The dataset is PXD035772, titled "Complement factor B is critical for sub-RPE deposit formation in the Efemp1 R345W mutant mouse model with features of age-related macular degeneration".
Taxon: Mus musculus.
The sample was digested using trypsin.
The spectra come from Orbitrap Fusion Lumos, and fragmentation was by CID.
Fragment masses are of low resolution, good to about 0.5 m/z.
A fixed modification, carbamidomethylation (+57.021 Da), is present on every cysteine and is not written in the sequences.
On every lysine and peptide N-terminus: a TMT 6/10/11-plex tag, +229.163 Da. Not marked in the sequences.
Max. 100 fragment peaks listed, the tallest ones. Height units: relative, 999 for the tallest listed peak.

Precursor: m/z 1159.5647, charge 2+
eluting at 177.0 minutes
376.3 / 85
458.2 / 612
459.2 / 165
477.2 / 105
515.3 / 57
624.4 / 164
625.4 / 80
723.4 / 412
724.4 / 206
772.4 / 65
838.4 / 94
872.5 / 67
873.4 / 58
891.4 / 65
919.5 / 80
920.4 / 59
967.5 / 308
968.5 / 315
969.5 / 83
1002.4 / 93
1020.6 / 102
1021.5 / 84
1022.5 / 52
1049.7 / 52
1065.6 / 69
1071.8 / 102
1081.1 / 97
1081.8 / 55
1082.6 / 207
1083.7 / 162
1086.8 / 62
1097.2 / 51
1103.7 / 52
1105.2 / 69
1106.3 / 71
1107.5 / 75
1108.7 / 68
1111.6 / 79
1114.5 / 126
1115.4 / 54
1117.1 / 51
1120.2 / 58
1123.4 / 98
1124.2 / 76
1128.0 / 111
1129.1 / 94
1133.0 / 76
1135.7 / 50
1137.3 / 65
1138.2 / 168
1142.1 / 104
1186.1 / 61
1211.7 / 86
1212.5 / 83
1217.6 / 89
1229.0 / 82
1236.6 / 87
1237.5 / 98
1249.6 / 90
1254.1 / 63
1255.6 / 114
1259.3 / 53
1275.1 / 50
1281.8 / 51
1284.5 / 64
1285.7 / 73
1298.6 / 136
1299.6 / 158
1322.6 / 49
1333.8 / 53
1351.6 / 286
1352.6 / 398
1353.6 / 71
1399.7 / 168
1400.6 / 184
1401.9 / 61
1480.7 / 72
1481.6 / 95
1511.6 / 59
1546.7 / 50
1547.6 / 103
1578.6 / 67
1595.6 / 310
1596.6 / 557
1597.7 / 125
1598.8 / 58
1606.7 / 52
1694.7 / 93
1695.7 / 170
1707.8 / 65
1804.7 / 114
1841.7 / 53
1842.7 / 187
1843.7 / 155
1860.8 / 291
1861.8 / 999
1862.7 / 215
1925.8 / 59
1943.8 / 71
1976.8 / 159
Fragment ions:
376.3	y1
477.2	y2
624.4	y3
723.4	y4
838.4	y5
967.5	y6
1082.6	y7
1211.7	y8
1298.6	y9
1399.7	y10
1546.7	y11
1860.8	y14
458.2	b2
515.3	b3
772.4	b5
919.5	b6
1020.6	b7
1107.5	b8
1236.6	b9
1351.6	b10
1480.7	b11
1595.6	b12
1694.7	b13
1841.7	b14
1842.7	y14-18
1002.4	b7-18
1578.6	b12-17
1925.8	b15-17
891.4	a6
459.2	b2 13C
625.4	y3 13C
724.4	y4 13C
920.4	b6 13C
1021.5	b7 13C
1083.7	y7 13C
1400.6	y10 13C
1843.7	y14-18 13C
Plausible peptides:
1. LDGPCFTSEDEDVFTK	confident, 99%
Modified residues: only the fixed ones; Molecular formula: C96[13C]8H158N20[15N]2O35S; Calculated monoisotopic mass: 2317.1190 Da; Measured neutral mass: 2317.115 Da